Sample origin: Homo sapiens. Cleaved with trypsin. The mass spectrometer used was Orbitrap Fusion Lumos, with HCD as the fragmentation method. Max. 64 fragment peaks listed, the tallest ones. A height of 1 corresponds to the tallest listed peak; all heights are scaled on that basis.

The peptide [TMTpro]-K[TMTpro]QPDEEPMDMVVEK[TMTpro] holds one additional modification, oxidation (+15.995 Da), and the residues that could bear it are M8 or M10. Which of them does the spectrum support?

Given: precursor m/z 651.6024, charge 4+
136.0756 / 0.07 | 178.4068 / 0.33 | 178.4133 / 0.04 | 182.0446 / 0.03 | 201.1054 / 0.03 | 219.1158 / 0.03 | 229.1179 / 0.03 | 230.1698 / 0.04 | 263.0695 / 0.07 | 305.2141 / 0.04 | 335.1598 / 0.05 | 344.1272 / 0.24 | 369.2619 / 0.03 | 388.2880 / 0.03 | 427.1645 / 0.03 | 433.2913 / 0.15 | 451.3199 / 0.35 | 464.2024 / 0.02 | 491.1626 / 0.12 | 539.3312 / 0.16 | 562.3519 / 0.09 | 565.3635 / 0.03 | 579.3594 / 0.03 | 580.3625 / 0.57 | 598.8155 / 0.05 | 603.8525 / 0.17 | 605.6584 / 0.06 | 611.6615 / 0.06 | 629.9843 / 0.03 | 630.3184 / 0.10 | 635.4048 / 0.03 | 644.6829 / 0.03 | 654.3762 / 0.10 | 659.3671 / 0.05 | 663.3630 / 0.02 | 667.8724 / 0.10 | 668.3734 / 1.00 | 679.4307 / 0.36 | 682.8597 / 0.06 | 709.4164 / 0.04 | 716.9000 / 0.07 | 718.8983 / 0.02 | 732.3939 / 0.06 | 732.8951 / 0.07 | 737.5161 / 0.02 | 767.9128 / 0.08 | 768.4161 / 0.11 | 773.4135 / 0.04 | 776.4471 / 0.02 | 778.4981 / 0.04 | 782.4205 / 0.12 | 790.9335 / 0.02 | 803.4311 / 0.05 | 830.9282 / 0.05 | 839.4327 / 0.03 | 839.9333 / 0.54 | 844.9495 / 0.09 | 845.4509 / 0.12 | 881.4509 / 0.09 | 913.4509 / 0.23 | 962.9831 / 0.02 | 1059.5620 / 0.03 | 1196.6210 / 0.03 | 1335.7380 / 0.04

The modification is assigned to M10: [TMTpro]-K[TMTpro]QPDEEPMDM[Oxidation]VVEK[TMTpro]. The ion evidence from b(8)++ at 782.4205 and b(9)++ at 839.9333 matches a modified M10 and not a modification on M8.

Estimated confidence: 99%
Marked peaks: 668.3734 b(6)++, 580.3625 y(2), 839.9333 b(9)++, 679.4307 y(3), 451.3199 y(1), 344.1272 internal PMD, 913.4509 b(10)++, 603.8525 b(5)++, 539.3312 b(4)++, 433.2913 b(2)++, 782.4205 b(8)++, 491.1626 internal PMDM[Oxidation], 562.3519 y(2)-H2O, 263.0695 internal DM[Oxidation], 716.9000 b(7)++, 659.3671 b(6)-H2O++, 830.9282 b(9)-H2O++, 773.4135 b(8)-H2O++, 1335.7380 b(6), 305.2141 tag ion, 778.4981 y(4), 229.1179 internal VE, 369.2619 b(1)++, 962.9831 b(11)++, 737.5161 b(1)